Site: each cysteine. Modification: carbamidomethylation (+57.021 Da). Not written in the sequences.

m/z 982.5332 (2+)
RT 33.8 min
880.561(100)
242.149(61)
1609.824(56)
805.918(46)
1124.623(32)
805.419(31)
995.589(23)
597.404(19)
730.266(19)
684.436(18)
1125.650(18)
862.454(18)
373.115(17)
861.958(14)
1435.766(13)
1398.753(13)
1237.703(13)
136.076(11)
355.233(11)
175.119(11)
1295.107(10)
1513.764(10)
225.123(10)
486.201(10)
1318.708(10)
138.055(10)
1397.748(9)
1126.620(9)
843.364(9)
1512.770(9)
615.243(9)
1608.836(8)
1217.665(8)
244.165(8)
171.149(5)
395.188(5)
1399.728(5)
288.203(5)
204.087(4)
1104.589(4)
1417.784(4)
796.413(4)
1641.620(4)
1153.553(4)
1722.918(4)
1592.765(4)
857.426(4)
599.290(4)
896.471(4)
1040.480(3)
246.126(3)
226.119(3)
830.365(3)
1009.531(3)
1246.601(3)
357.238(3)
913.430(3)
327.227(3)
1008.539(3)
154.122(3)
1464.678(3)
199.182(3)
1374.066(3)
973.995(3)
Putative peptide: LQLPN[Deamidated]CIEDPVSPIVLR - 0.99
Mods: deamidation on N5
Precursor mass error: +3.6 ppm
Backbone bonds with an ion: 13 of 16
Protein: Integrin alpha-M (ITGAM, P11215)
Location: 716-732
Protein's organism: Homo sapiens
Observed mass: 1963.052 Da
Order not fixed by the main ion series: L1-Q2, P10-V11, I14-V15
Assignments:
ion	m/z
y8+	880.56
b2+	242.15
y14+	1609.82
y14++ isotope	805.92
y10+	1124.62
y14++	805.42
y9+	995.59
y5+	597.40
int(PN[Deamidated]CIED)	730.27
y6+	684.44
y15++ isotope	862.45
int(PN[Deamidated]C)	373.12
y15++	861.96
y12+ isotope	1398.75
y11+	1237.70
b3+	355.23
y1+	175.12
y13+ isotope	1513.76
b2-NH3+	225.12
int(LPN[Deamidated]C)	486.20
y12+	1397.75
y13+	1512.77
int(PN[Deamidated]CIE)	615.24
y2+	288.20
y14-H2O++	796.41
y15+	1722.92
b13+	1464.68

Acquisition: The origin of the sample is Homo sapiens. Extracellular vesicles isolated from macrophage culture supernatants, digested and analysed by LC-MS/MS on a Q Exactive. Conditions of this sample: material: extracellular vesicles from monocyte-derived macrophages. Digestion enzyme: trypsin. Ions fragmented via HCD.